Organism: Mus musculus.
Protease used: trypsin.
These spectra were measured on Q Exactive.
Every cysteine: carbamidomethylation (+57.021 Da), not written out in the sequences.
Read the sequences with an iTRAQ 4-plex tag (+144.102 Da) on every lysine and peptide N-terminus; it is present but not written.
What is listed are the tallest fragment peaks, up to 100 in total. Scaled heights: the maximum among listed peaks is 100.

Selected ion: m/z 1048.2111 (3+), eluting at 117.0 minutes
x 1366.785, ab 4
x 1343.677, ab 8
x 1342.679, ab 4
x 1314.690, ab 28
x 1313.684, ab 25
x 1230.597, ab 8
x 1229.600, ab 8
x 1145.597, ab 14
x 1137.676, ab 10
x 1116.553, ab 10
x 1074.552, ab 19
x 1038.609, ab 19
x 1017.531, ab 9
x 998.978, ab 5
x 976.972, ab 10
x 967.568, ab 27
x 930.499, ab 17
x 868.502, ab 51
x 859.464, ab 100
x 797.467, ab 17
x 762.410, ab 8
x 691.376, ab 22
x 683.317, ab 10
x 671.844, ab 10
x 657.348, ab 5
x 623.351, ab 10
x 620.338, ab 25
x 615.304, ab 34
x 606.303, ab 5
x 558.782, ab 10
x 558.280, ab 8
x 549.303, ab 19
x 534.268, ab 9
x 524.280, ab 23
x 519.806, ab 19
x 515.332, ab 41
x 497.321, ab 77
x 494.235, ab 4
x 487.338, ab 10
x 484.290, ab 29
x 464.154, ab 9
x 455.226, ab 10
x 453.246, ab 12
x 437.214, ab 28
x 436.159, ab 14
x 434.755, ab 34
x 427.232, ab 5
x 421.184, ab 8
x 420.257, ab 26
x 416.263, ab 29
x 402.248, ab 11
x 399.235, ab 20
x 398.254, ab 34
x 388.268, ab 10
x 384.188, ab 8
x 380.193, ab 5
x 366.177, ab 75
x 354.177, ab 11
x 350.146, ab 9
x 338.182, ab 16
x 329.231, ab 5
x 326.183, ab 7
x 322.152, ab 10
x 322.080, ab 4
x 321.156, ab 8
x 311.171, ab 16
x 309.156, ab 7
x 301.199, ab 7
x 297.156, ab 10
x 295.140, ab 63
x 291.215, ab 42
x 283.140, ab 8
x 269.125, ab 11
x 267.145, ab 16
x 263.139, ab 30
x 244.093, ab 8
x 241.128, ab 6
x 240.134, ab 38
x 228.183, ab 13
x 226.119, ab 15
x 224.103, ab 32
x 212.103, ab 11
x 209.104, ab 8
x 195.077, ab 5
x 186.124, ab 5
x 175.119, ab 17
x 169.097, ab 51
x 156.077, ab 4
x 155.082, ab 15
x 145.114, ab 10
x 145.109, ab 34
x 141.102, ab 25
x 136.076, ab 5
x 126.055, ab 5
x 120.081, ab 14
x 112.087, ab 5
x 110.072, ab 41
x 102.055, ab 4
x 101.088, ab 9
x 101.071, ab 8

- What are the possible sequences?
  LASVPAGGAVAVSAAPGS[Phospho]AAPAAGSAPAAAEEK 0.85; else LASVPAGGAVAVS[Phospho]AAPGSAAPAAGSAPAAAEEK 0.10
These differ only in where the modification sits.

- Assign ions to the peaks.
  102.055: imm. E
145.109: intact tag
226.119: int. PAG
240.134: int. AAP
283.140: int. PAGG
291.215: y1
297.156: int. AAPG
311.171: int. AAPA
322.080: int. PGS[Phospho]
329.231: b2
354.177: int. PAGGA
384.188: int. PAAGS
388.268: a3
398.254: b3-H2O
402.248: y2-H2O
416.263: b3
420.257: y2
453.246: int. PAGGAV
455.226: int. PAAGSA
464.154: int. PGS[Phospho]AA
487.338: a4
497.321: b4-H2O
515.332: b4
549.303: y3
620.338: y4
657.348: y13(2+)
691.376: y5
762.410: y6
797.467: b8
859.464: y7
868.502: b9
930.499: y8
967.568: b10
1017.531: y9
1038.609: b11
1074.552: y10
1137.676: b12
1145.597: y11
1230.597: y27(2+)
1313.684: y13
1314.690: y13 isotope
1366.785: b15

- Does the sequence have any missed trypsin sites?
  The peptide contains none.

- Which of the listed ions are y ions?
  y1, y2, y3, y4, y5, y6, y7, y8, y9, y10, y11, y13 and y27.

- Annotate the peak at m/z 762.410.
  m/z 762.410 represents y6, namely the last 6 residues (AAAEEK), charge 1+.